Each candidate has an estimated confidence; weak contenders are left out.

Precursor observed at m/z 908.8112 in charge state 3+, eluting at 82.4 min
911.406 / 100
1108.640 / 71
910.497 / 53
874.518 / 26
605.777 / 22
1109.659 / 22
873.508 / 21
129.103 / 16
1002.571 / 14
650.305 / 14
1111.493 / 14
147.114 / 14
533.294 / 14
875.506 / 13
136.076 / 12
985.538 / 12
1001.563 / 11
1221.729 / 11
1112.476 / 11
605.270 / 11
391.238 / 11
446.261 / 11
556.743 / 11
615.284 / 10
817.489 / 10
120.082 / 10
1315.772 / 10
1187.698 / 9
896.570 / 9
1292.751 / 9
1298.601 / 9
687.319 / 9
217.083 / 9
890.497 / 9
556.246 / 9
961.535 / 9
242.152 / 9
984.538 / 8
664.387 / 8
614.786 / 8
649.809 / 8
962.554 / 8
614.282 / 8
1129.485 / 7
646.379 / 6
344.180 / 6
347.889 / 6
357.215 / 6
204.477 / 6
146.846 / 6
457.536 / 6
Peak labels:
| m/z | ion |
|---|---|
| 129.10 | y1-H2O |
| 147.11 | y1 |
| 446.26 | y4 |
| 533.29 | y5 |
| 646.38 | y6 |
| 873.51 | y9 |
| 984.54 | y10-NH3 |
| 1001.56 | y10 |
| 1298.60 | b13 |
Best match: SPNSSVNPDETVALGAAIQGGILSGEIK
Confidence in the match: 90%
Alternatives: none close
Formula: C116H194N32O43; Theoretical neutral mass: 2723.3978 Da; Mass error: +5.1 ppm; Species: Saccharomyces cerevisiae; Neutral mass: 2723.412 Da; Residues the ladder does not order: S1-A13, L14-I18, G20-I22, G25-I27

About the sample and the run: The sample is from Saccharomyces cerevisiae. The study screens AMPylated (and phosphorylated) proteins in yeast mitochondria from wild-type cells and cells lacking the SelO-family AMPylase Fmp40. Percoll-purified mitochondria from both strains were analysed label-free, alongside Trx3-myc pull-downs from both backgrounds. A role for Atp16 serine 29 modification in ATP synthase coupling was then tested with point mutants. Experimental condition: material: mitochondria; genotype: fmp40 deletion; method: Orbitrap Exploris 480, DDA positive mode. Digestion was done with trypsin. Precursors were fragmented using HCD.